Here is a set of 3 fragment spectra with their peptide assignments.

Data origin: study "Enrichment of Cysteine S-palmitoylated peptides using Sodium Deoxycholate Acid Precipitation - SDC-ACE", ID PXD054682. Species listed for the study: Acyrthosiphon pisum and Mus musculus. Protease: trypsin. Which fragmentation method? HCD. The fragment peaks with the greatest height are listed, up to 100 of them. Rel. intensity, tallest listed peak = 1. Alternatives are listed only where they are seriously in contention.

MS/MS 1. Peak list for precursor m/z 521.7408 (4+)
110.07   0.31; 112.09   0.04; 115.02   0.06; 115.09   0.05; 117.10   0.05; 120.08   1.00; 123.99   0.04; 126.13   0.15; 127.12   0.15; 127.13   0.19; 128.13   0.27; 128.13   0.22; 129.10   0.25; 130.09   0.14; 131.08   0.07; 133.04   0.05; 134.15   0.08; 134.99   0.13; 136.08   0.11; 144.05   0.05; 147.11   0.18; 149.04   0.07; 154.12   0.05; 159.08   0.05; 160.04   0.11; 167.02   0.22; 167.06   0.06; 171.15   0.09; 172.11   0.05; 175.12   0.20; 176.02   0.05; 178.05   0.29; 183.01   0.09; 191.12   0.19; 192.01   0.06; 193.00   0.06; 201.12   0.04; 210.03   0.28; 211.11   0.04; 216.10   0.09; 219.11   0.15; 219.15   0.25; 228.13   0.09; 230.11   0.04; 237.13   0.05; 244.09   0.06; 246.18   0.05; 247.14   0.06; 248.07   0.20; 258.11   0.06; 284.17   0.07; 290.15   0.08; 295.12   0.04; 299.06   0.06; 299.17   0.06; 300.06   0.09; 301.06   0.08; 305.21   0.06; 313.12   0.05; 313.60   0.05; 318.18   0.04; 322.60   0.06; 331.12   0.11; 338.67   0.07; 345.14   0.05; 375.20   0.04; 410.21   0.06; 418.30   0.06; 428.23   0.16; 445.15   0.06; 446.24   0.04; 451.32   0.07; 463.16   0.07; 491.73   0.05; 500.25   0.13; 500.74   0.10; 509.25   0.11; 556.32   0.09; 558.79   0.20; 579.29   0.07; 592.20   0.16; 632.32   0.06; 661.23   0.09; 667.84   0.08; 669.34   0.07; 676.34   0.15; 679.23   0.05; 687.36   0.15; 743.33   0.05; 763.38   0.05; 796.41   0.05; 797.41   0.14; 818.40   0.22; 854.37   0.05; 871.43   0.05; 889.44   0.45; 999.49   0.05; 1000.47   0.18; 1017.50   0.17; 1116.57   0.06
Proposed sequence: SC(cam)TNESAAFVQAMMKGSHK
Confidence in the match: secure, 99%
Chemical formula: C85H138N26O29S3 | Precursor error: +2.7 ppm | Intensity explained: 56% | Bonds covered: 15 of 18 | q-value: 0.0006 | Protein: Carnitine O-palmitoyltransferase 1, muscle isoform (Cpt1b, Q924X2)
Fragment ions: immonium H = 110.07 | immonium F = 120.08 | y1-H2O = 129.10 | y1-NH3 = 130.09 | internal SA-CO = 131.08 | immonium C(cam) = 133.04 | y1 = 147.11 | internal SA = 159.08 | internal AF-CO = 191.12 | internal TN = 216.10 | internal AF = 219.11 | internal FV-CO = 219.15 | internal VQ = 228.13 | internal SAA = 230.11 | internal NE = 244.09 | internal FV = 247.14 | b2 = 248.07 | y2 = 284.17 | internal AAF = 290.15 | internal VQA = 299.17 | internal AFV = 318.18 | internal TNE = 345.14 | internal FVQ = 375.20 | y4-H2O = 410.21 | y4 = 428.23 | b4-H2O = 445.15 | internal AFVQ = 446.24 | b4 = 463.16 | y9-H2O 2+ = 500.25 | y9-NH3 2+ = 500.74 | y9 2+ = 509.25 | y5 = 556.32 | y10 2+ = 558.79 | b5 = 592.20 | y11 2+ = 632.32 | b6-H2O = 661.23 | y12 2+ = 667.84 | b6 = 679.23 | y6 = 687.36 | y7 = 818.40 | y8-H2O = 871.43 | y8 = 889.44 | y9-H2O = 999.49 | y9-NH3 = 1000.47 | y9 = 1017.50 | y10 = 1116.57

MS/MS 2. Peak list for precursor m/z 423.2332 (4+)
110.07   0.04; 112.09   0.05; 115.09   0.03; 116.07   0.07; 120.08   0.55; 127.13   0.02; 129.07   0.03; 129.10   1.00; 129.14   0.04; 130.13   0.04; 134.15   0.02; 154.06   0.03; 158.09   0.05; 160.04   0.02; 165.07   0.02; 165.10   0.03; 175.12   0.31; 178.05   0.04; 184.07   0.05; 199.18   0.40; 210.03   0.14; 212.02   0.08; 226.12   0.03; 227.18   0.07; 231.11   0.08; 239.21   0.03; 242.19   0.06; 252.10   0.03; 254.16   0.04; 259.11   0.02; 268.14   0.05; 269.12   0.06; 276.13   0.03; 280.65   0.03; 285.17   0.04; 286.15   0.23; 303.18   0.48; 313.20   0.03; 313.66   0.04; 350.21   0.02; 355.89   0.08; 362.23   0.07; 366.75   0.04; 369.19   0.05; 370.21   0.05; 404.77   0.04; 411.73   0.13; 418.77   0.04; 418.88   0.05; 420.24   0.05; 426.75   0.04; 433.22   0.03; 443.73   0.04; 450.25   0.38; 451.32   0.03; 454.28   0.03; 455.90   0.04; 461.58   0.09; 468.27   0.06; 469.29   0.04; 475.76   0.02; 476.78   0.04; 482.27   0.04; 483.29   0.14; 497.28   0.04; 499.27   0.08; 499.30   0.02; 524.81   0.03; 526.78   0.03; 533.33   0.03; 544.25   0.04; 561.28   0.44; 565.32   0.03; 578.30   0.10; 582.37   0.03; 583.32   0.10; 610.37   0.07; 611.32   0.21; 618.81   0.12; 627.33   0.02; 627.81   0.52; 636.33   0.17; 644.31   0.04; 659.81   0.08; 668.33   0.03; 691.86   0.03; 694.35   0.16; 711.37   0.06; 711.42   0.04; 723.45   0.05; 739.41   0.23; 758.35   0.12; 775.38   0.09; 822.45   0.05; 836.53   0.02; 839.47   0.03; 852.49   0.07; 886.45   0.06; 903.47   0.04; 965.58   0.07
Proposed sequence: LLKPRDLEM(ox)QFQR
Confidence in the match: secure, 99%
Chemical formula: C74H124N22O21S | Precursor error: +0.3 ppm | Intensity explained: 46% | Bonds covered: 9 of 12 | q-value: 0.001 | Protein: Carnitine O-palmitoyltransferase 1, muscle isoform (Cpt1b, Q924X2)
Fragment ions: immonium R-NH3 = 112.09 | immonium F = 120.08 | y1-NH3 = 158.09 | y1 = 175.12 | a2 = 199.18 | b2 = 227.18 | y2-H2O = 285.17 | y2-NH3 = 286.15 | y2 = 303.18 | b6 2+ = 362.23 | internal PRD = 369.19 | b7 2+ = 418.77 | y3-NH3 = 433.22 | y3 = 450.25 | internal PRDL = 482.27 | b8 2+ = 483.29 | internal KPRD = 497.28 | y4-NH3 = 561.28 | y4 = 578.30 | internal PRDLE = 611.32 | y10-CH4SO 2+ = 636.33 | y10-NH3 2+ = 659.81 | y10 2+ = 668.33 | b6 = 723.45 | internal PRDLEM(ox) = 758.35 | b7 = 836.53 | y7-CH4SO = 903.47 | b8 = 965.58

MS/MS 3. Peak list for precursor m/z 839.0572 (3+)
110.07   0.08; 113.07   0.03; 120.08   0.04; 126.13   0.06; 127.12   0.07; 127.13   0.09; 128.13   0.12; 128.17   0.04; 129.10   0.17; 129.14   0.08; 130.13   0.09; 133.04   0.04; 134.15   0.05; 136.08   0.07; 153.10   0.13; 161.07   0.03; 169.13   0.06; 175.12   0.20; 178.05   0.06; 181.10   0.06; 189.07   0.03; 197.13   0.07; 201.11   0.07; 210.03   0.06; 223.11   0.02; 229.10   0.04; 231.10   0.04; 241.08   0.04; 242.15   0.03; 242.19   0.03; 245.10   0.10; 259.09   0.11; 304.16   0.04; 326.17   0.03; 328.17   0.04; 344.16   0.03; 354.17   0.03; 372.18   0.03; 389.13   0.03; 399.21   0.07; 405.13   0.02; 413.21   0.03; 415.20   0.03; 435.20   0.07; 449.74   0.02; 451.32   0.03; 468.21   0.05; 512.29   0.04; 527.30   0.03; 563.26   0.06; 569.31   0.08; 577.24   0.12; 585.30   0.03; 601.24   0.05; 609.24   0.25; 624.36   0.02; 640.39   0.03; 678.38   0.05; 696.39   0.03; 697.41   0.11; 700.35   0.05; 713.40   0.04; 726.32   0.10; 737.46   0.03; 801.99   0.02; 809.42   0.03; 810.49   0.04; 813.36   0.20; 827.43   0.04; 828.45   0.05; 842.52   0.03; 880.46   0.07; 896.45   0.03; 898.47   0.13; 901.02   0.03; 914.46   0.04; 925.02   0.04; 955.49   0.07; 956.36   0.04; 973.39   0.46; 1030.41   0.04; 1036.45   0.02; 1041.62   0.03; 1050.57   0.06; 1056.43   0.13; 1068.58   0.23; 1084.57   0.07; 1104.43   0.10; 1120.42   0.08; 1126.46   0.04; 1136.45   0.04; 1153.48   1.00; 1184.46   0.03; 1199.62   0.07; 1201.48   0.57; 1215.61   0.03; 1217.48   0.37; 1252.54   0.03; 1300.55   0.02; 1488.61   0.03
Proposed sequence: EEIKPVMALGM(ox)VPMC(cam)SYQMER
Confidence in the match: secure, 98%
Chemical formula: C106H175N27O33S5 | Precursor error: +1.9 ppm | Intensity explained: 40% | Bonds covered: 16 of 20 | Protein: Carnitine O-palmitoyltransferase 1, muscle isoform (Cpt1b, Q924X2)
Fragment ions: immonium C(cam) = 133.04 | immonium Y = 136.08 | y1 = 175.12 | a2 = 231.10 | b2-H2O = 241.08 | internal ALG = 242.15 | b2 = 259.09 | y2 = 304.16 | internal PVM = 328.17 | internal M(ox)VP = 344.16 | b3-H2O = 354.17 | b3 = 372.18 | internal PMC(cam) = 389.13 | internal PVMA = 399.21 | y3 = 435.20 | b8 2+ = 449.74 | internal PVMAL = 512.29 | y4 = 563.26 | internal PVMALG = 569.31 | y9 2+ = 601.24 | b6-H2O = 678.38 | b6 = 696.39 | y5 = 726.32 | b7-H2O = 809.42 | y6 = 813.36 | b7 = 827.43 | b8-H2O = 880.46 | b8 = 898.47 | y7-NH3 = 956.36 | y7 = 973.39 | b10-H2O = 1050.57 | b10 = 1068.58 | y8 = 1104.43 | y9-NH3 = 1184.46 | y9 = 1201.48 | b11 = 1215.61 | y10 = 1300.55